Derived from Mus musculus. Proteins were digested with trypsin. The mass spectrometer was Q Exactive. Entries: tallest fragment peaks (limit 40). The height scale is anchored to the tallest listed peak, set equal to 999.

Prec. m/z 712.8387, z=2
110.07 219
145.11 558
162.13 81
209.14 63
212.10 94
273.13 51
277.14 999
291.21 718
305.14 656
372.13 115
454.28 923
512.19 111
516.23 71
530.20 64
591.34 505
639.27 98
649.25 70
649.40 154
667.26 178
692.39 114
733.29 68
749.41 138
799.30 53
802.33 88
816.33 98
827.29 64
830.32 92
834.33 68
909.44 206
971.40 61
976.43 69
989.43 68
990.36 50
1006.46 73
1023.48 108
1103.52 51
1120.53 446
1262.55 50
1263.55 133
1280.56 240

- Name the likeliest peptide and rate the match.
  [+144.1021]-C[+57.0215]PNC[+57.0215]GTHYK[+144.1021]
Probability: 99%

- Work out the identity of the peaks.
  110.07: imm(H), 145.11: tag ion, 212.10: PN internal, 277.14: a1, 291.21: y1, 305.14: b1, 372.13: PNC[+57.0215] internal, 454.28: y2, 516.23: b3, 530.20: PNC[+57.0215]GT internal, 591.34: y3, 667.26: PNC[+57.0215]GTH internal, 692.39: y4, 733.29: b5, 749.41: y5, 816.33: b6-18, 834.33: b6, 909.44: y6, 971.40: b7, 1006.46: y7-17, 1023.48: y7, 1103.52: y8-17, 1120.53: y8

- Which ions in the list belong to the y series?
  y1, y2, y3, y4, y5, y6, y7 and y8.